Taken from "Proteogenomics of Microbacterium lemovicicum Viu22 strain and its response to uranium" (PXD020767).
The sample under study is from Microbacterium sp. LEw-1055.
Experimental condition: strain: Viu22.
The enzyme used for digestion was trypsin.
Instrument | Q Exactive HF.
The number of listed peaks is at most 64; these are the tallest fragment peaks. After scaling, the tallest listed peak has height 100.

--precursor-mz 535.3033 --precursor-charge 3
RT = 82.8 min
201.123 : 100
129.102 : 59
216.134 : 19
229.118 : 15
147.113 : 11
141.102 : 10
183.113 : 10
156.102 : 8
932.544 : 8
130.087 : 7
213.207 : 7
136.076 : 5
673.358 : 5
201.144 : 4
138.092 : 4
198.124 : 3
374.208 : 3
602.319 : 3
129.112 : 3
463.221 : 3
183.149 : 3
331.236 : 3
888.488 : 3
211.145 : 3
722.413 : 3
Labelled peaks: 147.113 (y1 +K); 331.236 (y3 +AI); 722.413 (y6 +YVE); 932.544 (y8 +PI); 229.118 (b2 +DL); 129.102 (y1-18); 130.087 (y1-17); 201.123 (a2); 183.149 (internal-PI-28); 198.124 (internal-SK-18); 211.145 (internal-PI); 216.134 (internal-SK); 374.208 (internal-PIY); 463.221 (internal-YVEA); 602.319 (internal-PIYVE); 673.358 (internal-PIYVEA); 136.076 (immonium Y)
Call: DLDISKPIYVEAIK [probable]
Mods: none
Chemical formula: C74H122N16O23
Precursor mass error: +0.7 ppm
Matched intensity: 84%